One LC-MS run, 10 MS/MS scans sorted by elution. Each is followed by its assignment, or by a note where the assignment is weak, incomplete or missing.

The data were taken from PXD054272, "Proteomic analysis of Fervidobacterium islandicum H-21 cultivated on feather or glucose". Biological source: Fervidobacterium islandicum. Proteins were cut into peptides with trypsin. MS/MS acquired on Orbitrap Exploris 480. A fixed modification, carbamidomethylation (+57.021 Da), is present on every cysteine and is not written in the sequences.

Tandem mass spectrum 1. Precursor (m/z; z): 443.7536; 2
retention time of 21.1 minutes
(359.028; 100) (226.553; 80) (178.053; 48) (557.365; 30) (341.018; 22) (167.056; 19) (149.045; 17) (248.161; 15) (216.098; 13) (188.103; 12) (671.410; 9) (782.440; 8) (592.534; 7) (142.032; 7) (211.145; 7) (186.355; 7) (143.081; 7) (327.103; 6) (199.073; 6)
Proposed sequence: NTNPLVTK (more likely than not)
Observed mass: 885.493 Da
Explained peaks:
188.10,a2
199.07,b2-NH3
216.10,b2
248.16,y2
557.37,y5
671.41,y6

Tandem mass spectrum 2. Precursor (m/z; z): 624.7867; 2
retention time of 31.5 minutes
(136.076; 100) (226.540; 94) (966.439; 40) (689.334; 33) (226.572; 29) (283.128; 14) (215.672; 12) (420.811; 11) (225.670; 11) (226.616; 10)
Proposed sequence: RAPYSNYNYT (about even)
Observed mass: 1247.559 Da
Explained peaks:
136.08,imm. Y
283.13,y2
689.33,b6
966.44,b8

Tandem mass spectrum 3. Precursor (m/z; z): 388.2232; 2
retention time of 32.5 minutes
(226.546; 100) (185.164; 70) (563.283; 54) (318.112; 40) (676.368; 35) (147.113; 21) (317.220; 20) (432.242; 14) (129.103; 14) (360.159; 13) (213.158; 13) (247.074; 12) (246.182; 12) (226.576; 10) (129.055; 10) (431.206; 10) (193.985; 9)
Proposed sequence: VLMDAVK (almost certain)
PTMs: none
Chemical formula: C34H62N8O10S
Calculated monoisotopic mass: 774.4310 Da
From protein: S8 family serine peptidase (NA23_05775, A0AAI8CLQ9)
Protein positions: 263-269
Observed mass: 774.432 Da
Explained peaks:
129.10,y1-H2O
147.11,y1
185.16,a2
213.16,b2
246.18,y2
247.07,int(MD)
317.22,y3
318.11,int(MDA)
360.16,int(LMD)
432.24,y4
563.28,y5
676.37,y6

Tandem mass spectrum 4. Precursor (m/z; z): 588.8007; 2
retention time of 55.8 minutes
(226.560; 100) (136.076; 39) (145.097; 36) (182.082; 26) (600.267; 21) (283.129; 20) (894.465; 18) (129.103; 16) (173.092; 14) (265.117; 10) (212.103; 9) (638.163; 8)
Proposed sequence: TAYKIPGYTY (highly likely)
PTMs: none
Chemical formula: C57H81N11O16
Calculated monoisotopic mass: 1175.5863 Da
From protein: S8 family serine peptidase (NA23_05775, A0AAI8CLQ9)
Protein positions: 408-417
Observed mass: 1175.587 Da
Explained peaks:
136.08,imm. Y
145.10,a2
173.09,b2
182.08,y1
265.12,y2-H2O
283.13,y2
600.27,y5
894.47,b8

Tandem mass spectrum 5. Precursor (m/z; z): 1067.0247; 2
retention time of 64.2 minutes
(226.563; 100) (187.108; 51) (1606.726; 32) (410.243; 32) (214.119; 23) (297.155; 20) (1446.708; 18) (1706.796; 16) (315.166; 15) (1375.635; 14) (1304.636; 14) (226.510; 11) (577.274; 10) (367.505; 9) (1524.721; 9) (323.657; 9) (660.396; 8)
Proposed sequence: NVTLVCAAGNENRPSLSYPA (highly likely)
PTMs: only the fixed ones
Chemical formula: C90H145N27O31S
Calculated monoisotopic mass: 2132.0321 Da
From protein: S8 family serine peptidase (NA23_05775, A0AAI8CLQ9)
Protein positions: 275-294
Observed mass: 2132.035 Da
Explained peaks:
187.11,y2
214.12,b2
297.16,b3-H2O
315.17,b3
410.24,b4-H2O
1304.64,y12
1446.71,y14
1606.73,y15

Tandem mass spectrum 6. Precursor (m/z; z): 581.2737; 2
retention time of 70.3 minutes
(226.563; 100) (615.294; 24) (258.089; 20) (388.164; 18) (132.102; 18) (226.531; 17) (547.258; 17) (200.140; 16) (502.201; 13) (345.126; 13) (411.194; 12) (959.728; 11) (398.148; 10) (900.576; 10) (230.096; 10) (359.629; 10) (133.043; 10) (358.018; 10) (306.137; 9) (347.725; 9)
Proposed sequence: NLCNIPCSAL (more likely than not)
Observed mass: 1160.533 Da
Explained peaks:
132.10,y1
133.04,imm. C(cam)
200.14,a2
388.16,b3
502.20,b4
547.26,y5
615.29,b5

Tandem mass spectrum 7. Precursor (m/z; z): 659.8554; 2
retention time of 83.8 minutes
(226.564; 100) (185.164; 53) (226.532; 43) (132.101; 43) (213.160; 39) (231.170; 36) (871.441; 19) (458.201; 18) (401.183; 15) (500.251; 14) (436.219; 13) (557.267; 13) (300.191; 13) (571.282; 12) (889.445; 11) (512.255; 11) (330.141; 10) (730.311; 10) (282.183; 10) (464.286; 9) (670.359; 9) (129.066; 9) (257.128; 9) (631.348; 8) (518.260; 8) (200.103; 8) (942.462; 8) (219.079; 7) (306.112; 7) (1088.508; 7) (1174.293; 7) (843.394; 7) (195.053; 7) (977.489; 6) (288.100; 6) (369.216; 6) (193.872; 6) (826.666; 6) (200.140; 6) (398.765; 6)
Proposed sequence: IVSMSLGGSGAQVL (almost certain)
PTMs: none
Chemical formula: C56H99N15O19S
Calculated monoisotopic mass: 1317.6962 Da
From protein: S8 family serine peptidase (NA23_05775, A0AAI8CLQ9)
Protein positions: 251-264
Observed mass: 1317.696 Da
Explained peaks:
129.07,int(GA)
132.10,y1
185.16,a2
200.10,int(AQ)
213.16,b2
219.08,int(SM)
231.17,y2
282.18,b3-H2O
288.10,int(SMS-H2O)
300.19,b3
306.11,int(SMS)
500.25,b5-H2O
518.26,b5
631.35,b6
670.36,b7-H2O
871.44,b10-H2O
889.45,b10

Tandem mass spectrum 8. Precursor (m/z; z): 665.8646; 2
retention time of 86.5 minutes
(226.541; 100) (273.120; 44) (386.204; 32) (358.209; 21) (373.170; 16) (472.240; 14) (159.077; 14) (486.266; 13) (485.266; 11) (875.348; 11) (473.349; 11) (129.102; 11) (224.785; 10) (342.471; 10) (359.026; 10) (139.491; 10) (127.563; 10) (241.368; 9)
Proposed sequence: SANIVVAVVDTGVS (more likely than not)
Observed mass: 1329.715 Da
Explained peaks:
159.08,b2
273.12,b3
358.21,a4
373.17,int(VDTG)
386.20,b4
485.27,b5

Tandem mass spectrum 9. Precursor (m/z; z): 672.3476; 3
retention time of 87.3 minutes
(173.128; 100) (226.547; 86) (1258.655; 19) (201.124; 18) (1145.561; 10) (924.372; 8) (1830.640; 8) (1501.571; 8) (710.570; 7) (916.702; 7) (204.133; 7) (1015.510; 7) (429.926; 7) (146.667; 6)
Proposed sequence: SLGGSGAQVLMDAVKYAYGK (about even)
Observed mass: 2014.021 Da
Explained peaks:
173.13,a2
201.12,b2
204.13,y2
1145.56,y10
1258.66,y11

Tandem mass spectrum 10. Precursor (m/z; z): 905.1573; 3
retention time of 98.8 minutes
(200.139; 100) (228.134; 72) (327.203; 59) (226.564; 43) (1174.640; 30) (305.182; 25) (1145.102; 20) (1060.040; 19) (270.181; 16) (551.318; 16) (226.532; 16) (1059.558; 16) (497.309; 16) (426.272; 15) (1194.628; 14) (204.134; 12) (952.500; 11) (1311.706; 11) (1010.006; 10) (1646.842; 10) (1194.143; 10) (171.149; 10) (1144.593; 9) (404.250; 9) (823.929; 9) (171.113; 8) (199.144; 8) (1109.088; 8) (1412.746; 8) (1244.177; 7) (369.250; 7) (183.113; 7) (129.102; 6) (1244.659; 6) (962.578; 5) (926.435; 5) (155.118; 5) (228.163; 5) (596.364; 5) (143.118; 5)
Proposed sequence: NIVVAVVDTGVSFTHPDLQGIFVTGK (almost certain)
PTMs: none
Chemical formula: C124H197N31O37
Calculated monoisotopic mass: 2712.4487 Da
From protein: S8 family serine peptidase (NA23_05775, A0AAI8CLQ9)
Protein positions: 147-172
Observed mass: 2712.450 Da
Explained peaks:
129.10,y1-H2O
143.12,int(VA-CO)
171.11,int(VA)
171.15,int(VV-CO)
199.14,int(VV)
200.14,a2
204.13,y2
228.13,b2
270.18,int(VVA)
305.18,y3
327.20,b3
369.25,int(VVAV)
404.25,y4
426.27,b4
497.31,b5
551.32,y5
823.93,y15^2+
952.50,y18^2+
962.58,y9
1010.01,y19^2+
1059.56,y20^2+
1109.09,y21^2+
1144.59,y22^2+
1145.10,y22^2+ iso1
1174.64,y11
1194.14,y23^2+
1311.71,y12
1412.75,y13
1646.84,y15